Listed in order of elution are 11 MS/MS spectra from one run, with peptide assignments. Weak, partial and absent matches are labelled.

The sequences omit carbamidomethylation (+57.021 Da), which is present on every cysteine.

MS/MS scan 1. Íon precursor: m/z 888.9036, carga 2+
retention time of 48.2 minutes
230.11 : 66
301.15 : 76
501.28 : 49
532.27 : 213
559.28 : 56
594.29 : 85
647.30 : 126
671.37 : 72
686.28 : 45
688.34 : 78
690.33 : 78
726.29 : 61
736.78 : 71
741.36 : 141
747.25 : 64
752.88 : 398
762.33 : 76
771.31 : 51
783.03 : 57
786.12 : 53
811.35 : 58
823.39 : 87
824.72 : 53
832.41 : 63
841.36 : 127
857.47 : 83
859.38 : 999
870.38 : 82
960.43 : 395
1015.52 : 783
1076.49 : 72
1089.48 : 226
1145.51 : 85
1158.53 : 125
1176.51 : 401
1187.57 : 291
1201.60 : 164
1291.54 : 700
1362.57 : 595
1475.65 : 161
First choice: TAGALADSETPDDGGAAEK picked at isotope +1
Probability: 99%
Formula: C71H114N20O33; Intensity explained: 56%
Explained peaks: 230.11 -> b(3), 301.15 -> b(4), 532.27 -> y(6), 647.30 -> y(7), 762.33 -> y(8), 841.36 -> y(9)-H2O, 859.38 -> y(9), 960.43 -> y(10), 1089.48 -> y(11), 1176.51 -> y(12), 1291.54 -> y(13), 1362.57 -> y(14), 1475.65 -> y(15)

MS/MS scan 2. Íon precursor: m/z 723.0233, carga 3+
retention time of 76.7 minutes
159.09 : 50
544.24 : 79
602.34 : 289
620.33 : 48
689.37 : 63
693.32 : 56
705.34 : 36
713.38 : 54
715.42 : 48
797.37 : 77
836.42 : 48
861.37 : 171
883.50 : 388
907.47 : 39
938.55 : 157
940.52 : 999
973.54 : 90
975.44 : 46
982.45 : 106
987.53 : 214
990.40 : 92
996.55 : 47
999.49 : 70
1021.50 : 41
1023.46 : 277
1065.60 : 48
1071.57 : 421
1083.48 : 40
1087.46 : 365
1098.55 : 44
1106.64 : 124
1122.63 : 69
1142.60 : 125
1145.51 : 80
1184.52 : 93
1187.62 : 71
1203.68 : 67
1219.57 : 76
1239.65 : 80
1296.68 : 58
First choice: VVEVEMSQDKNTLTIDCGK picked at isotope +1
Probability: 60%
Runners-up: another sequence or form (40%)
Explained peaks: 693.32 -> y(6), 797.37 -> y(14)-NH3++, 907.47 -> y(8), 975.44 -> y(17)-H2O++, 1021.50 -> y(9)

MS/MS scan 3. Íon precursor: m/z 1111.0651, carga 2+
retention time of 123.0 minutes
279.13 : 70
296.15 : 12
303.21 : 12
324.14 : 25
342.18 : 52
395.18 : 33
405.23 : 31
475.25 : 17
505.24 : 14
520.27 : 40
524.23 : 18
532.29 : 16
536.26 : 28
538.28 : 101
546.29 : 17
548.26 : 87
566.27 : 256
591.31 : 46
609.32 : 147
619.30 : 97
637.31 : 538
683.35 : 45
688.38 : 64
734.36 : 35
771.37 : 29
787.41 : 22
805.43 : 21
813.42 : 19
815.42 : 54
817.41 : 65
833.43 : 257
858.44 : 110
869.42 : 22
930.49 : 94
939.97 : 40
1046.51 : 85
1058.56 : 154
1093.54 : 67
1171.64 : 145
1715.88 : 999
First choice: VNQYPSCSLLQLEGVNDRK picked at isotope +1
Probability: 99%
Formula: C94H154N28O32S; Intensity explained: 44%
Explained peaks: 303.21 -> y(2), 342.18 -> b(3), 505.24 -> b(4), 532.29 -> y(4), 688.38 -> y(6), 817.41 -> y(7), 858.44 -> y(15)++, 930.49 -> y(8), 939.97 -> y(16)++, 1058.56 -> y(9), 1171.64 -> y(10), 1715.88 -> y(15)

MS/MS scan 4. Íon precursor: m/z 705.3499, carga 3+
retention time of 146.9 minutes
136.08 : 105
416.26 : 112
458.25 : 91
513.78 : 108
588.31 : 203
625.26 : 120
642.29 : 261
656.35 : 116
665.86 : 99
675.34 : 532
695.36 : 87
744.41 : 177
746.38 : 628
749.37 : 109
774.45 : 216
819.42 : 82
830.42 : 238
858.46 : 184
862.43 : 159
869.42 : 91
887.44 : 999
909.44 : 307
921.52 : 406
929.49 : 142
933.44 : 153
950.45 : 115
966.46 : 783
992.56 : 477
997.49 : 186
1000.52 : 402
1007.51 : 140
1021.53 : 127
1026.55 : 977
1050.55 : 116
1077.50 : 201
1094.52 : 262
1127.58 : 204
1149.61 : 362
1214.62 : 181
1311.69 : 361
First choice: LVPMIDNAYQGYASGDLQR picked at isotope +3
Probability: 85%
Runners-up: another sequence or form (15%)
Formula: C92H143N25O30S; Intensity explained: 32%
Explained peaks: 136.08 -> Imm-Y, 416.26 -> y(3), 588.31 -> y(5), 642.29 -> internal-PMIDNA, 675.34 -> y(6), 746.38 -> y(7), 909.44 -> y(8), 966.46 -> y(9), 1077.50 -> y(10)-NH3, 1094.52 -> y(10)

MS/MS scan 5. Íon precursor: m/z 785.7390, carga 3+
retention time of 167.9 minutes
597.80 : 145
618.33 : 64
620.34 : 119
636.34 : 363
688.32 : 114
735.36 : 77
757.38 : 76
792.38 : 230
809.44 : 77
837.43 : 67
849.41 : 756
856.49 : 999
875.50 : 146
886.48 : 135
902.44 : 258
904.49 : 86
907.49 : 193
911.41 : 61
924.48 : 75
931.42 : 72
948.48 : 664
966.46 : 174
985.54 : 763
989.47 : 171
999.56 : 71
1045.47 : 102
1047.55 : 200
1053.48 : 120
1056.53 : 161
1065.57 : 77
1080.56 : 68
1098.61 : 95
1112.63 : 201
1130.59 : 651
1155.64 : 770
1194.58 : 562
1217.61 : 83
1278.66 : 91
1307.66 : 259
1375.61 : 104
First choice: VM[Oxidation]VHPTVGLEDIVVGGDASSLSR picked at isotope +1
Probability: 85%
Runners-up: another sequence or form (15%)
Formula: C100H168N28O35S; Intensity explained: 40%
Explained peaks: 597.80 -> b(11)++, 620.34 -> y(6), 735.36 -> y(7), 792.38 -> y(8), 809.44 -> a(8), 837.43 -> b(8), 849.41 -> y(9), 948.48 -> y(10), 1047.55 -> y(11), 1130.59 -> b(11)-CH4SO, 1194.58 -> b(11), 1307.66 -> b(12)

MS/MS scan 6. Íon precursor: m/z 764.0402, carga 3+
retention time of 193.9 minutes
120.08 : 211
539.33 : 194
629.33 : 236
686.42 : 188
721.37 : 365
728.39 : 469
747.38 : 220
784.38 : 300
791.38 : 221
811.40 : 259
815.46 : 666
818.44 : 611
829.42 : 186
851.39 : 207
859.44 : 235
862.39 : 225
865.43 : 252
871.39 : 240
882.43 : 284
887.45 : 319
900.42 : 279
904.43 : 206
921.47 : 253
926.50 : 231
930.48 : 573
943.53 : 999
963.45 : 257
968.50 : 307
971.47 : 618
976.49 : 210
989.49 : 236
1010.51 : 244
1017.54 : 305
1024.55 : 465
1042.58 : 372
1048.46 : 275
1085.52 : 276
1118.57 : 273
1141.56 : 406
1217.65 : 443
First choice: ALM[Oxidation]WDDKDQQ[Deamidated]VQEVLDIAR
Probability: 40%
Runners-up: ALM[Oxidation]WDDKDQ[Deamidated]QVQEVLDIAR (35%); another sequence or form (25%)
Explained peaks for the leading candidate: 686.42 -> y(6), 815.46 -> y(7), 829.42 -> y(14)++, 900.42 -> b(15)-NH3++, 926.50 -> y(8)-NH3, 943.53 -> y(8), 971.47 -> y(16)-NH3++, 1042.58 -> y(9)

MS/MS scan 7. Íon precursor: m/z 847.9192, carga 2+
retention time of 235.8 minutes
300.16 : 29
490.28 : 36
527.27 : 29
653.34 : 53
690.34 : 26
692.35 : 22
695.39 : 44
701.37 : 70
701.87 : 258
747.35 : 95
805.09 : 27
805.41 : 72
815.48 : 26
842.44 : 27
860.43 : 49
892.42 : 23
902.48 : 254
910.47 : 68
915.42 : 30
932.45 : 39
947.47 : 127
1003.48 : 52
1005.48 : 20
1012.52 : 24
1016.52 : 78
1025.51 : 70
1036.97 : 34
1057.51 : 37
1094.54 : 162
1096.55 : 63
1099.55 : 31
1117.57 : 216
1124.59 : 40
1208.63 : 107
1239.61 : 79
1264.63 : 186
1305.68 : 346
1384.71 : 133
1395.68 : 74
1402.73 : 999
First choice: DALMFTNPSLDAIMR
Probability: 99%
Formula: C73H119N19O23S2; Precursor mass error: +4.2 ppm; Intensity explained: 23%
Explained peaks: 300.16 -> b(3), 490.28 -> y(4), 701.37 -> y(6)-NH3, 902.48 -> y(8), 1016.52 -> y(9), 1099.55 -> y(10)-H2O, 1117.57 -> y(10), 1264.63 -> y(11), 1395.68 -> y(12)

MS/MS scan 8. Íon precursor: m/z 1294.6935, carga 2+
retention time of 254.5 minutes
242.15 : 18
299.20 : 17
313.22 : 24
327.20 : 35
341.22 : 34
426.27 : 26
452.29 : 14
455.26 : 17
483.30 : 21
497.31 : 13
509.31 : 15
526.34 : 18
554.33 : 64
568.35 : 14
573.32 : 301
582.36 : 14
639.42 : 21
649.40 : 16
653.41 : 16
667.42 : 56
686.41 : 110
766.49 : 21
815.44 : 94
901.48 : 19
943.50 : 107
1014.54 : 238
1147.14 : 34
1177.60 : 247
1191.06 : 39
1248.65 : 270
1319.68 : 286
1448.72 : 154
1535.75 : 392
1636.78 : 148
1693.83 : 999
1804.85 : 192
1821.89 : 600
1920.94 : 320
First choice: AIGVVGGLVQGTSEAAYAQELPGLMR picked at isotope +1
Probability: 99%
Formula: C113H187N31O36S; Intensity explained: 95%
Explained peaks: 242.15 -> b(3), 313.22 -> a(4), 327.20 -> internal-VGGL, 341.22 -> b(4), 497.31 -> b(6), 526.34 -> a(7), 554.33 -> b(7), 573.32 -> y(5), 639.42 -> a(8), 649.40 -> b(8)-H2O, 667.42 -> b(8), 686.41 -> y(6), 766.49 -> b(9), 815.44 -> y(7), 943.50 -> y(8), 1014.54 -> y(9), 1177.60 -> y(10), 1248.65 -> y(11), 1319.68 -> y(12), 1448.72 -> y(13), 1535.75 -> y(14), 1636.78 -> y(15), 1693.83 -> y(16), 1804.85 -> y(17)-NH3, 1821.89 -> y(17), 1920.94 -> y(18)

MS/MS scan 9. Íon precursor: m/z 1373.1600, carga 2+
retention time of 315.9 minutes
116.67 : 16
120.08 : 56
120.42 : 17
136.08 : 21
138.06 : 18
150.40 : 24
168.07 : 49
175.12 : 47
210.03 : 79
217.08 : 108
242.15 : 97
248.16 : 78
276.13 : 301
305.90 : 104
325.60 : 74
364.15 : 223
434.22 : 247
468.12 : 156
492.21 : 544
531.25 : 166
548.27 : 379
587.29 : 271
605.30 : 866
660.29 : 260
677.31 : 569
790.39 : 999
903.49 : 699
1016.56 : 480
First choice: SEFQLIDLSDDGFCTLLLENGETK picked at isotope +1
Probability: 90%
Formula: C119H186N28O44S; Intensity explained: 91%
Explained peaks: 120.08 -> Imm-F, 217.08 -> b(2), 242.15 -> internal-QL, 248.16 -> y(2), 276.13 -> internal-FQ, 364.15 -> b(3), 434.22 -> y(4), 492.21 -> b(4), 531.25 -> y(5)-NH3, 548.27 -> y(5), 587.29 -> b(5)-H2O, 605.30 -> b(5), 660.29 -> y(6)-NH3, 677.31 -> y(6), 790.39 -> y(7), 903.49 -> y(8), 1016.56 -> y(9)

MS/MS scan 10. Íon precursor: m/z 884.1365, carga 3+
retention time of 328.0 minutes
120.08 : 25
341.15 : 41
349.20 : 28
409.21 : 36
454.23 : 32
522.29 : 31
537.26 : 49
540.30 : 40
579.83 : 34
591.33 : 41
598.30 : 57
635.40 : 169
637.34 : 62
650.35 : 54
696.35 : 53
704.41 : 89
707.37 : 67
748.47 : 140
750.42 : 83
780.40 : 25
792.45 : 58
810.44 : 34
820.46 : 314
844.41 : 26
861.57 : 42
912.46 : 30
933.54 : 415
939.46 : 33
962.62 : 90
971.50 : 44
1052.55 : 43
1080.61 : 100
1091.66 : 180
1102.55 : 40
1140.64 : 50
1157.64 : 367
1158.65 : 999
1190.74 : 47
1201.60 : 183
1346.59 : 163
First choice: DFSSGLEHVSDTALVETLLPLHLR picked at isotope +1
Probability: 90%
Formula: C118H189N31O38; Intensity explained: 19%
Explained peaks: 120.08 -> Imm-F, 635.40 -> y(5), 748.47 -> y(6), 861.57 -> y(7), 962.62 -> y(8), 1091.66 -> y(9), 1190.74 -> y(10), 1346.59 -> b(13)

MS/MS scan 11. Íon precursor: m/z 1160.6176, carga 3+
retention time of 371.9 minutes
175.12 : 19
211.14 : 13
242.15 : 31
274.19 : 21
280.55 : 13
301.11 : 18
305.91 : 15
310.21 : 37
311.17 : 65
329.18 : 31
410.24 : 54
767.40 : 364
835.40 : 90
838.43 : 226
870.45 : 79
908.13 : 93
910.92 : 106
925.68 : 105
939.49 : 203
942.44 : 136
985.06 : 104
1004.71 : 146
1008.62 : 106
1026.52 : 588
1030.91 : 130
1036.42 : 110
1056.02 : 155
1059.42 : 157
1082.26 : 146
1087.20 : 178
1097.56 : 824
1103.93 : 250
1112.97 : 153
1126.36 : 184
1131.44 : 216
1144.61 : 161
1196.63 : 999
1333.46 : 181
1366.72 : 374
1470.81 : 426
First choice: IQSVPLVIGQFM[Oxidation]ELINANEGIVASTAGSSYVVR picked at isotope +1
Probability: 80%
Runners-up: another sequence or form (20%)
Explained peaks: 175.12 -> y(1), 211.14 -> internal-PL, 242.15 -> b(2), 274.19 -> y(2), 301.11 -> internal-NEG, 310.21 -> internal-VPL, 311.17 -> b(3)-H2O, 329.18 -> b(3), 410.24 -> b(4)-H2O, 767.40 -> y(7), 939.49 -> y(9), 1026.52 -> y(10), 1097.56 -> y(11), 1196.63 -> y(12), 1366.72 -> y(14)

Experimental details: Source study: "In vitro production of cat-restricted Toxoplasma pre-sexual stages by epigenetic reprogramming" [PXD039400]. Species listed for the study: Homo sapiens and Toxoplasma gondii RH. Sample conditions: strain: RH AP2XII-1 mAID / AP2XI-2 mAID; material: infected human foreskin fibroblast cells; genotype: AP2XII-1 and AP2XI-2 conditional double knockdown (auxin-inducible degron); treatment: indole-3-acetic acid (AP2 depletion); time: 48 h; medium: DMEM with 10% fetal bovine serum. Cleavage enzyme: trypsin. Note that the instrument was Q Exactive HF.